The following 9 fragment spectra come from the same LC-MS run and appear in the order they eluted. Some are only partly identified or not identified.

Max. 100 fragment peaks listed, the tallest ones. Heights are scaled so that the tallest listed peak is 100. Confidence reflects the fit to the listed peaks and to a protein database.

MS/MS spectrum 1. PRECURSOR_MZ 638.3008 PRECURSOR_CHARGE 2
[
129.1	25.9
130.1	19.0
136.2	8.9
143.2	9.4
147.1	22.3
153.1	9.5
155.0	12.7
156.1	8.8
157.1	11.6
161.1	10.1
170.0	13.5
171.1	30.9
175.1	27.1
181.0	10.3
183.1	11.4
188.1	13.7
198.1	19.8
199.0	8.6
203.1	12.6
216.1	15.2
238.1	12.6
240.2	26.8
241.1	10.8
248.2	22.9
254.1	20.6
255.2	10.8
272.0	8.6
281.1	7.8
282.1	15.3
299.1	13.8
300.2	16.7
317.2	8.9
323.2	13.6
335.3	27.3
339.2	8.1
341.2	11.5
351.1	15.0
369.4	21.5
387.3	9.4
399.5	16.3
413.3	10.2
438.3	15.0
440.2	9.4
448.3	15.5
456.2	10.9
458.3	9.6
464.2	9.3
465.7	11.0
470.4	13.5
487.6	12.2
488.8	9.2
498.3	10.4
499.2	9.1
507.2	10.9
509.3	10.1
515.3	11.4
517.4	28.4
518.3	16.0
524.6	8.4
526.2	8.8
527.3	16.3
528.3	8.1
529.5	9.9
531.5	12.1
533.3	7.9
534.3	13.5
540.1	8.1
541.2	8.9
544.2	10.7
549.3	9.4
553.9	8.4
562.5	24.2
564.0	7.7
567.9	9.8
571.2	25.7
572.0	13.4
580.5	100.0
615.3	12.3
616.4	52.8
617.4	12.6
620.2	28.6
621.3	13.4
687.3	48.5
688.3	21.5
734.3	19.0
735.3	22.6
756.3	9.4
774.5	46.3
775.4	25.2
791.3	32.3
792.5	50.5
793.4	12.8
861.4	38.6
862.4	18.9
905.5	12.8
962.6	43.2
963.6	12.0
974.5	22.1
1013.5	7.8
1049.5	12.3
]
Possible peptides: {"QSTSSAVS(ph)LSTK": 0.95}
Theoretical neutral mass: 1274.5755 Da
Cleavages seen: 7 of 11
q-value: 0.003
From protein: ADP-ribosylation factor guanine nucleotide-exchange factor SEC7 (SEC7, P11075)
Residues: 430-441
Measured neutral mass: 1274.587 Da
Ion assignments:
* 616.4 = y6-H3PO4
* 687.3 = y7-H3PO4
* 774.5 = y8-H3PO4
* 962.6 = y10-H3PO4
* 861.4 = y9-H3PO4
* 517.4 = y5-H3PO4
* 335.3 = y3
* 775.4 = y8-H3PO4 iso1
* 248.2 = y2
* 147.1 = y1
* 688.3 = y7-H3PO4 iso1
* 198.1 = b2-H2O
* 862.4 = y9-H3PO4 iso1
* 300.2 = b3-NH3
* 448.3 = y4
* 216.1 = b2
* 299.1 = b3-H2O
* 188.1 = a2
* 617.4 = y6-H3PO4 iso1
* 615.3 = y5
* 1049.5 = y11-H3PO4
* 963.6 = y10-H3PO4 iso1
* 387.3 = b4-NH3
* 317.2 = b3

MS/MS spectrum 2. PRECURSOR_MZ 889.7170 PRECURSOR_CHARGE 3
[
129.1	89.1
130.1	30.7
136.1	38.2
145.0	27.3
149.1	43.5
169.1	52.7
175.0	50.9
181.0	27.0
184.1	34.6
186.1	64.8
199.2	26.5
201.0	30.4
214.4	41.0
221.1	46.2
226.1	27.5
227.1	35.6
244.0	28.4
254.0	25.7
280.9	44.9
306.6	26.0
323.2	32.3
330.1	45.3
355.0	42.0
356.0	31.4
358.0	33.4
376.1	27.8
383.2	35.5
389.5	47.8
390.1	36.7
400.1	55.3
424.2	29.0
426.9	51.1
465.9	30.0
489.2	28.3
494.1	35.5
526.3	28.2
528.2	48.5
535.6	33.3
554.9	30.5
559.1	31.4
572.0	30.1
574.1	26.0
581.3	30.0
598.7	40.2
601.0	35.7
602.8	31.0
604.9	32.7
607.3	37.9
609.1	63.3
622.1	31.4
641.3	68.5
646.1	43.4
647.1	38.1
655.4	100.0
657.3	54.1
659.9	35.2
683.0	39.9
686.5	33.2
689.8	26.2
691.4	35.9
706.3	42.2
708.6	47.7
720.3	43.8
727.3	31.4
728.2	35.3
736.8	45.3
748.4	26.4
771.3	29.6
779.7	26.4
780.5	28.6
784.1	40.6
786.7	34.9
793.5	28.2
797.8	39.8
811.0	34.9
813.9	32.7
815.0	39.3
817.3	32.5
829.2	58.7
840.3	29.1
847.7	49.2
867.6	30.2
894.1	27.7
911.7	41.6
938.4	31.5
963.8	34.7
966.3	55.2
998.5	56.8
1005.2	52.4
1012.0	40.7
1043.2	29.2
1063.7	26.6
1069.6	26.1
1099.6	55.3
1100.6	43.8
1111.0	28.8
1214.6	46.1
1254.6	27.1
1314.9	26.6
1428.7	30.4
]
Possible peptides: {"GQGSNS(ph)EIEQEDVDTSQQEHTLR": 0.75, "GQGS(ph)NSEIEQEDVDTSQQEHTLR": 0.25}
From protein: VPS10 homolog 1 (VTH1, P40438)
Residues: 1495-1517
Measured neutral mass: 2666.129 Da
Ion assignments for the first candidate:
* 655.4 = y5
* 186.1 = b2
* 998.5 = y8
* 1099.6 = y9
* 657.3 = y11++
* 175.0 = y1
* 1214.6 = y10
* 330.1 = b4
* 1100.6 = y9 iso1
* 727.3 = b13++
* 1428.7 = y12
* 526.3 = y4
* 894.1 = b17-H3PO4++
* 226.1 = b3-NH3
* 1063.7 = y18-H3PO4++
* 779.7 = y13++

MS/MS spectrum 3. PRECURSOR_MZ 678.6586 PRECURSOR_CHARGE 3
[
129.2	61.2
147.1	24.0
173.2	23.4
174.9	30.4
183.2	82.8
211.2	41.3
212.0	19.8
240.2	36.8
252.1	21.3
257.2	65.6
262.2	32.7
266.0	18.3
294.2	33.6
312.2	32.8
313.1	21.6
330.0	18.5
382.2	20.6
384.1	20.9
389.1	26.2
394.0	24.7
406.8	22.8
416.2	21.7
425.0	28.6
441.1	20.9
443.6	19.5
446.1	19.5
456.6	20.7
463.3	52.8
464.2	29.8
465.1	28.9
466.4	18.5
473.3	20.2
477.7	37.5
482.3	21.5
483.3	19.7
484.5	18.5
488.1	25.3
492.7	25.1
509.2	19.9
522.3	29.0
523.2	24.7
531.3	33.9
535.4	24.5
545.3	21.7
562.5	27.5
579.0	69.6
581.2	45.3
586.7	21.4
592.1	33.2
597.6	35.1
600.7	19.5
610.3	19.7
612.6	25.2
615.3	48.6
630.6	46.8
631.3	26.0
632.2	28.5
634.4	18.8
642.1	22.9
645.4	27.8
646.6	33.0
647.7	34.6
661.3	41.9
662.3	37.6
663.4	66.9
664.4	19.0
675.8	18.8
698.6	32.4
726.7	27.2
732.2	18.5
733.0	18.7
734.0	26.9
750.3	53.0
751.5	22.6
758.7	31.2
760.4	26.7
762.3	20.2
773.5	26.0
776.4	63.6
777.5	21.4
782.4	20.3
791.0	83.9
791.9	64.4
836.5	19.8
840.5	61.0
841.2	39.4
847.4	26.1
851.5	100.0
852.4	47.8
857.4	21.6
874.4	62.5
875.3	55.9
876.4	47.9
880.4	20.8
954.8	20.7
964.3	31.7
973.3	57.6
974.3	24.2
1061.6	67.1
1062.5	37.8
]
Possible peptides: {"KT(ph)YSAENVPLTSTVSNDK": 0.50, "KTYS(ph)AENVPLTSTVSNDK": 0.40, "KTY(ph)SAENVPLTSTVSNDK": 0.10}
From protein: Regulator of the glycerol channel 1 (RGC1, Q06108)
Residues: 1045-1062
Measured neutral mass: 2032.954 Da
Ion assignments for the first candidate:
* 851.5 = y8
* 1061.6 = y10
* 663.4 = y6
* 776.4 = b7-H3PO4
* 874.4 = b7
* 973.3 = b8
* 750.3 = y7
* 463.3 = y4
* 852.4 = y8 iso1
* 581.2 = y11++
* 1062.5 = y10 iso1
* 531.3 = y10++
* 262.2 = y2
* 645.4 = y6-H2O
* 760.4 = b6
* 631.3 = b5
* 974.3 = b8 iso1
* 147.1 = y1
* 545.3 = y5-NH3
* 857.4 = b7-NH3
* 777.5 = b7-H3PO4 iso1
* 664.4 = y6 iso1

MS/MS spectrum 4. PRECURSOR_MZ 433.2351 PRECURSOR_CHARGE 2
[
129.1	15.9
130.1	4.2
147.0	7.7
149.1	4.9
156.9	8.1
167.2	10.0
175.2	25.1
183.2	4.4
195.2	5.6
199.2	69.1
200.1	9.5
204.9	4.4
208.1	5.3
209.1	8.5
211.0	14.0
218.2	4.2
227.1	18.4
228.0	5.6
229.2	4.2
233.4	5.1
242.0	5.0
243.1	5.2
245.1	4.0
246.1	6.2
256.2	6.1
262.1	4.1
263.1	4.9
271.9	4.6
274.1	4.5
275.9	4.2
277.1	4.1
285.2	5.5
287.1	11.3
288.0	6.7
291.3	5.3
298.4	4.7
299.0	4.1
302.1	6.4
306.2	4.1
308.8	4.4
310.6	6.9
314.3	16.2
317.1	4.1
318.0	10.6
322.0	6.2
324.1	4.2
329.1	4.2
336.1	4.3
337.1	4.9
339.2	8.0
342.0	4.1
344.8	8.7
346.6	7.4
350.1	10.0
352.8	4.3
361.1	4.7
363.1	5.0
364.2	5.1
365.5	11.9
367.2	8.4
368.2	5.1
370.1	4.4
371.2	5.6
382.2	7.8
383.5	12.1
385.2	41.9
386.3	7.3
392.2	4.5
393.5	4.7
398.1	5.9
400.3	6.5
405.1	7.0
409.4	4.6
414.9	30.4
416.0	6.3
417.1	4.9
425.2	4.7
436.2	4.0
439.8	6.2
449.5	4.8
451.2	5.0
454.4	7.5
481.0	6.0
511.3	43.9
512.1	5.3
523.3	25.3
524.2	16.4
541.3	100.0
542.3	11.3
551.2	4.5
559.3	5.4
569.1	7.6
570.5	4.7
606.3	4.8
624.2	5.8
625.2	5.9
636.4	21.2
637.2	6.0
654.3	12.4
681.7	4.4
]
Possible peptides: {"LLSS(ph)PLR": 0.95}
Theoretical neutral mass: 864.4470 Da
Cleavages seen: 4 of 6
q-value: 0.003
From protein: Protein NBA1 (NBA1, Q08229)
Residues: 191-197
Measured neutral mass: 864.456 Da
Ion assignments:
* 541.3 = y5-H3PO4
* 199.2 = a2
* 385.2 = y3
* 175.2 = y1
* 227.1 = b2
* 314.3 = b3
* 654.3 = y6-H3PO4
* 542.3 = y5-H3PO4 iso1
* 209.1 = b2-H2O
* 367.2 = y3-H2O
* 386.3 = y3 iso1

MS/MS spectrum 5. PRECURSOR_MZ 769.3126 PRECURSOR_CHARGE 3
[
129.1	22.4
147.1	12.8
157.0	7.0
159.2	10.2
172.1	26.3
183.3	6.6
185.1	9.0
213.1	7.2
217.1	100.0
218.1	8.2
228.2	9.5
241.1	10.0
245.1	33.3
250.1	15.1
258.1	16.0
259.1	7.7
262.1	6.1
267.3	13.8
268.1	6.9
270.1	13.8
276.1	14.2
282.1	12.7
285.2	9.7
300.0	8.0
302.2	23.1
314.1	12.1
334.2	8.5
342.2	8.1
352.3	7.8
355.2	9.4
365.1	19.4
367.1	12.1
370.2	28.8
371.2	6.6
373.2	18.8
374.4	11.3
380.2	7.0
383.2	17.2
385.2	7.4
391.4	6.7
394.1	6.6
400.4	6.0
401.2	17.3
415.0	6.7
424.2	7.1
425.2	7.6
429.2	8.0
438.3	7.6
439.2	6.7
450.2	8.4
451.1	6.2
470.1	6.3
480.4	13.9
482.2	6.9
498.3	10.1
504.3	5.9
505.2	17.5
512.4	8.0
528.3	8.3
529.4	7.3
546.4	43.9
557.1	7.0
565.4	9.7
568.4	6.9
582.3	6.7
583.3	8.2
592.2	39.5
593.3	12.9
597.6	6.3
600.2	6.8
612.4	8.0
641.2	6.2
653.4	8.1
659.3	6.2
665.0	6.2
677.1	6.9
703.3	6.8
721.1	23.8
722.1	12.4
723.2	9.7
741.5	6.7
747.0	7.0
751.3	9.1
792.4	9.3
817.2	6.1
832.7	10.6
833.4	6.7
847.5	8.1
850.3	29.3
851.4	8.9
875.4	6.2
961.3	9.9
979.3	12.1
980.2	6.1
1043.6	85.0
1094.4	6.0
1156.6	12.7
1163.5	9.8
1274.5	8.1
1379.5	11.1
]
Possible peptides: {"MIGVLNNSSES(ph)DEEESNDEK": 0.65, "MIGVLNNSS(ph)ESDEEESNDEK": 0.20, "MIGVLNNS(ph)SESDEEESNDEK": 0.10}
From protein: 26S proteasome regulatory subunit RPN13 (RPN13, O13563)
Residues: 125-144
Measured neutral mass: 2304.916 Da
Ion assignments for the first candidate:
* 217.1 = a2
* 592.2 = y5
* 245.1 = b2
* 850.3 = y7
* 302.2 = b3
* 129.1 = y1-H2O
* 373.2 = a4 or y3-H2O
* 505.2 = y4
* 401.2 = b4
* 383.2 = b4-H2O
* 258.1 = y2-H2O
* 276.1 = y2
* 593.3 = y5 iso1
* 147.1 = y1
* 979.3 = y8
* 1379.5 = y12-H3PO4
* 851.4 = y7 iso1
* 703.3 = y6-H2O
* 582.3 = y10-H3PO4++
* 980.2 = y8 iso1
* 1094.4 = y9

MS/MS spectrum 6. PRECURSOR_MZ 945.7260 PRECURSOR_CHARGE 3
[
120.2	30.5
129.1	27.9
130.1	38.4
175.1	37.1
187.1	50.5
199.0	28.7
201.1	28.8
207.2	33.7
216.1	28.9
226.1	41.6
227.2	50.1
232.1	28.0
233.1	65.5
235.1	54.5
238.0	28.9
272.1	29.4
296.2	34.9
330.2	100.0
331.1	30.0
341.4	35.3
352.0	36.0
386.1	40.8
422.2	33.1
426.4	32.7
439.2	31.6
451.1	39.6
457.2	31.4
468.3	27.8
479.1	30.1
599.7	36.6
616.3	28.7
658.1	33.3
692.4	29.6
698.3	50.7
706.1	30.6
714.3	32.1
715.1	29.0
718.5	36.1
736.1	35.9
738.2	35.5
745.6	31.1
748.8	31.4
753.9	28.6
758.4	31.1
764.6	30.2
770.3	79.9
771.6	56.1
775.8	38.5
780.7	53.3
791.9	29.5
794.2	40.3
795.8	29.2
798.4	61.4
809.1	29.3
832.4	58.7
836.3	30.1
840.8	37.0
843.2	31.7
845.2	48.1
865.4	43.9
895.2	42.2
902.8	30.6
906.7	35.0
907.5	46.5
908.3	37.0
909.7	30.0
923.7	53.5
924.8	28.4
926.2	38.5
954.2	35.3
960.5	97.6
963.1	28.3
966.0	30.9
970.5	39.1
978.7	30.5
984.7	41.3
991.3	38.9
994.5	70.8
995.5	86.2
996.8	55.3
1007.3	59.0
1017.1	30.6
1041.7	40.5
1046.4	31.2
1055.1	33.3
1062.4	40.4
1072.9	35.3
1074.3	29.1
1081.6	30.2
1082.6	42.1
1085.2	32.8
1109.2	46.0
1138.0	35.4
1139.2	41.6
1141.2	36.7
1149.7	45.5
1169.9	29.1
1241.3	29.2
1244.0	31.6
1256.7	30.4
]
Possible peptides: {"FSIIAGGS(ph)PS(ph)SSQEAFDSHGNTEHGR": 0.45, "FSIIAGGS(ph)PSS(ph)SQEAFDSHGNTEHGR": 0.35, "FSIIAGGSPS(ph)S(ph)SQEAFDSHGNTEHGR": 0.05}
From protein: Vacuolar zinc transporter ZRC1 (ZRC1, P20107)
Residues: 386-411
Measured neutral mass: 2834.156 Da
Ion assignments for the first candidate:
* 770.3 = y7
* 994.5 = y9
* 235.1 = b2
* 907.5 = y8
* 175.1 = y1
* 207.2 = a2
* 120.2 = imm F
* 1256.7 = y11
* 836.3 = y15++ or b24-H3PO4+++
* 1169.9 = b22++
* 963.1 = y18-H3PO4++
* 232.1 = y2

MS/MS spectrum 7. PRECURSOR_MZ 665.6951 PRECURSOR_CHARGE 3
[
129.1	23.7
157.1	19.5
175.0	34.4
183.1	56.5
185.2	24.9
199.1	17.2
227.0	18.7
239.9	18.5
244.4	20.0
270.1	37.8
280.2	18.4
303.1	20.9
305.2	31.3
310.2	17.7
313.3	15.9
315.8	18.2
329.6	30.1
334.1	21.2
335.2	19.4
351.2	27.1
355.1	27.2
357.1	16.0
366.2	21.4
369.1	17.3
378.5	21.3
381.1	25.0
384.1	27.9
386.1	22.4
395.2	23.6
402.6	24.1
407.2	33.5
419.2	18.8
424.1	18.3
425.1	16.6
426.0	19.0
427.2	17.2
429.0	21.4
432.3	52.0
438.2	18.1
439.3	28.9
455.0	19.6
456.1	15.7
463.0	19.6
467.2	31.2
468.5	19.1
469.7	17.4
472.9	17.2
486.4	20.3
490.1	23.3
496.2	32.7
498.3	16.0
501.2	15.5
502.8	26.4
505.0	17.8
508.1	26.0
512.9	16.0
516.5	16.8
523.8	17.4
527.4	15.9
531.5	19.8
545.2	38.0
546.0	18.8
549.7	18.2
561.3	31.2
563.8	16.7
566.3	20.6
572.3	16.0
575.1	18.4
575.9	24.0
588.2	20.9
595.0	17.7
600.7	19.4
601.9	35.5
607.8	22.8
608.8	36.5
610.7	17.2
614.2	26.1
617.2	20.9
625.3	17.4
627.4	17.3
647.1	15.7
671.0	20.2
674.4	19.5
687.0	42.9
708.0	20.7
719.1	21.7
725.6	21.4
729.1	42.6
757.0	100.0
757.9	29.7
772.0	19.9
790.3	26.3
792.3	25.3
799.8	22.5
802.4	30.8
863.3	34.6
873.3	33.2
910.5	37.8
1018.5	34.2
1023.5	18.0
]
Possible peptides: {"KT(ph)SVTQGQLVAIQAELTK": 0.55, "KTS(ph)VTQGQLVAIQAELTK": 0.35, "KTSVT(ph)QGQLVAIQAELTK": 0.10}
From protein: Protein BIM1 (BIM1, P40013)
Residues: 174-191
Measured neutral mass: 1994.063 Da
Ion assignments for the first candidate:
* 910.5 = b8
* 873.3 = y8
* 496.2 = b4
* 561.3 = y5
* 802.4 = y7
* 129.1 = y1-H2O
* 799.8 = y15++
* 1023.5 = b9
* 310.2 = b2
* 369.1 = a3
* 627.4 = b6-H3PO4
* 199.1 = b3++

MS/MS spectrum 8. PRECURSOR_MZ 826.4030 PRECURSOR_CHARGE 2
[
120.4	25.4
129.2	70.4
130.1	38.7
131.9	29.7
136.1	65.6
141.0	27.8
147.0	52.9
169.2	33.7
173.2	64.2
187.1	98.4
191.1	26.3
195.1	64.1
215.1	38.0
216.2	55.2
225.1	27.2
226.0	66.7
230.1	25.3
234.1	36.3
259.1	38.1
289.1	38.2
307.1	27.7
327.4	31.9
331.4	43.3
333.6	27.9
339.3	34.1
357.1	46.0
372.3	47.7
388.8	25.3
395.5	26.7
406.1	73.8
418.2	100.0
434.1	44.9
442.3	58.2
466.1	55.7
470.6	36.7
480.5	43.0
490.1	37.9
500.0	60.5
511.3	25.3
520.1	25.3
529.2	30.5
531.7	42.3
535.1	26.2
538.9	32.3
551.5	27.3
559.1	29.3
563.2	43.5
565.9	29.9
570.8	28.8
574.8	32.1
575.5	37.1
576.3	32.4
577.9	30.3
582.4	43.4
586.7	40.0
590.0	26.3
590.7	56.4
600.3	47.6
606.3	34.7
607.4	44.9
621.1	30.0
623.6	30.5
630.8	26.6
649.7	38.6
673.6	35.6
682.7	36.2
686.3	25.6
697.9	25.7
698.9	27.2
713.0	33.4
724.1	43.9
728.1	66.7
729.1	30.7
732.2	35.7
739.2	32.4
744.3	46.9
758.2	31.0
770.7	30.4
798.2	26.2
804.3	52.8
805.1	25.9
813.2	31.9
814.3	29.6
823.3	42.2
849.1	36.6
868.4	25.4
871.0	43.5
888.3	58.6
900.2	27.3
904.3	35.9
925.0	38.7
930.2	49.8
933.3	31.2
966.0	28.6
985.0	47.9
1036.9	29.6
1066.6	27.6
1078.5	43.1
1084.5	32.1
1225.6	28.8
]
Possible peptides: {"TIES(ph)GPVEELVSPSK": 0.95}
Theoretical neutral mass: 1650.7753 Da
Cleavages seen: 7 of 14
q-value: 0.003
From protein: Uncharacterized protein IRC8 (IRC8, P47046)
Residues: 808-822
Measured neutral mass: 1650.791 Da
Ion assignments:
* 418.2 = y4
* 187.1 = a2
* 888.3 = y8
* 147.0 = y1
* 215.1 = b2
* 234.1 = y2
* 1084.5 = y10
* 1066.6 = y10-H2O
* 511.3 = b4

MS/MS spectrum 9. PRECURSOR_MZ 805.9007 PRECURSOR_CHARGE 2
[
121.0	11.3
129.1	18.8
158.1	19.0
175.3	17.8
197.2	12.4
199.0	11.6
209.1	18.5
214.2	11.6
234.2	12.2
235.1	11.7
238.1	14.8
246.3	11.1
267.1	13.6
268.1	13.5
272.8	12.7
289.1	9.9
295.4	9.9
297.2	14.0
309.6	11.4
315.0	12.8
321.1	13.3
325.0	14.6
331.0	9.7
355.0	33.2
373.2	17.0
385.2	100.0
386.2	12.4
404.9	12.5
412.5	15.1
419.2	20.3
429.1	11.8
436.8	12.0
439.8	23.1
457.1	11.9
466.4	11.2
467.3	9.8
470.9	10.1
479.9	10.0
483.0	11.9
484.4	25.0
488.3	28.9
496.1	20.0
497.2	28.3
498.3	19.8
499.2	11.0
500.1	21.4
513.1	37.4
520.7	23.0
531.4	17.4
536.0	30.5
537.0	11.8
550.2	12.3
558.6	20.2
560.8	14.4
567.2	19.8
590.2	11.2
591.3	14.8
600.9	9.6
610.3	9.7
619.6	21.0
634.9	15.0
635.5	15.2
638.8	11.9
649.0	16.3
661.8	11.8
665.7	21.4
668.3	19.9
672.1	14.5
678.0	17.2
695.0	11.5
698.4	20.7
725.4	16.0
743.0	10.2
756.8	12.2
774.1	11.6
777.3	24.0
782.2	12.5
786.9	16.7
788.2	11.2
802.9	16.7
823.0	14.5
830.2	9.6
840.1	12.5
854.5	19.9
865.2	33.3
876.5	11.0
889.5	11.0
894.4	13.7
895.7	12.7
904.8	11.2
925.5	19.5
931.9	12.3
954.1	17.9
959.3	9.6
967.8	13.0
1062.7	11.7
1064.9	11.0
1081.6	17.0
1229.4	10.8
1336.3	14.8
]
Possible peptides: {"SS(ph)STSNLENLIPLR": 0.25, "S(ph)SSTSNLENLIPLR": 0.25, "SSS(ph)TSNLENLIPLR": 0.20, "SSST(ph)SNLENLIPLR": 0.15}
Measured neutral mass: 1609.787 Da
Ion assignments for the first candidate:
* 385.2 = y3
* 484.4 = y8++
* 854.5 = y7
* 158.1 = y1-NH3
* 175.3 = y1
* 1081.6 = y9
* 725.4 = y6
* 635.5 = y11++
* 386.2 = y3 iso1
* 788.2 = b8-H3PO4

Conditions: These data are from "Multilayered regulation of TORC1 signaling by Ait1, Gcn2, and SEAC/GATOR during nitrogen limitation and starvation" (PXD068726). The biological material was derived from Saccharomyces cerevisiae. Proteins reduced/alkylated (TCEP, iodoacetamide), digested with LysC then trypsin, C18 desalted, phosphopeptides enriched with Ti(IV)-IMAC (flow-through kept for total protein); label-free LC-MS/MS on Orbitrap Fusion Lumos. Proteins were cut into peptides with trypsin. Instrument = Orbitrap Fusion Lumos. Fragment tolerance: 0.5 m/z.